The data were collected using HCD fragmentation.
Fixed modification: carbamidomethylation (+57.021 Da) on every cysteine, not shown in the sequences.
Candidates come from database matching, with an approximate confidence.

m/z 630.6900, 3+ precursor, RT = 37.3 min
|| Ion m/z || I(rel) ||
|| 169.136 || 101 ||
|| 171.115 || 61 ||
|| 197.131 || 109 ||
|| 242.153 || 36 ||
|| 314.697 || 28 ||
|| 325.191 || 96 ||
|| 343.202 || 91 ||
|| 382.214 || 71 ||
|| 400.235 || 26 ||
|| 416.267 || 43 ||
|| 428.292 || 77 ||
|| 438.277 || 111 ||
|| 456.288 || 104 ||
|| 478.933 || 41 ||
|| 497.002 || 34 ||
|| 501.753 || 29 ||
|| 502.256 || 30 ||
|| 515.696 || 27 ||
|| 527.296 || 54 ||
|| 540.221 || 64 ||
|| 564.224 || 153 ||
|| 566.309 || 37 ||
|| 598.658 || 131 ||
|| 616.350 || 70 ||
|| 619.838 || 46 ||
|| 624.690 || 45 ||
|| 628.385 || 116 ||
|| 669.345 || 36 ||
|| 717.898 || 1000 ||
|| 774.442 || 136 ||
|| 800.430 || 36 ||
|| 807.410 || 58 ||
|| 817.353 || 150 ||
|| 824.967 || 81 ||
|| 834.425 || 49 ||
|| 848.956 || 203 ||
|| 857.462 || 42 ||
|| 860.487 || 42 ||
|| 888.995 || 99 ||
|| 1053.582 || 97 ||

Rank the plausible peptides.
LGATLPVGQPVGGDPEVRK
Match probability: 0.99
Competing matches: none close

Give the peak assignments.
mz,ion
169.136,int(PV-CO)
171.115,b2
197.131,int(PV)
242.153,b3
314.697,y5^2
325.191,b4-H2O
343.202,b4
382.214,int(PVGQ)
428.292,a5
438.277,b5-H2O
456.288,b5
527.296,y10^2
619.838,y12^2
624.690,parent-H2O^3
628.385,y5
717.898,y14^2
774.442,y15^2
800.430,y7
824.967,y16^2
857.462,y8
860.487,y17^2
888.995,y18^2
1053.582,y10

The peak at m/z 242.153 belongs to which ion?
m/z 242.153, ion b3, the first 3 residues (LGA), charge 1+.

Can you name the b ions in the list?
b2, b3, b4 and b5.

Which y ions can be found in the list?
y5, y7, y8, y10, y12, y14, y15, y16, y17 and y18.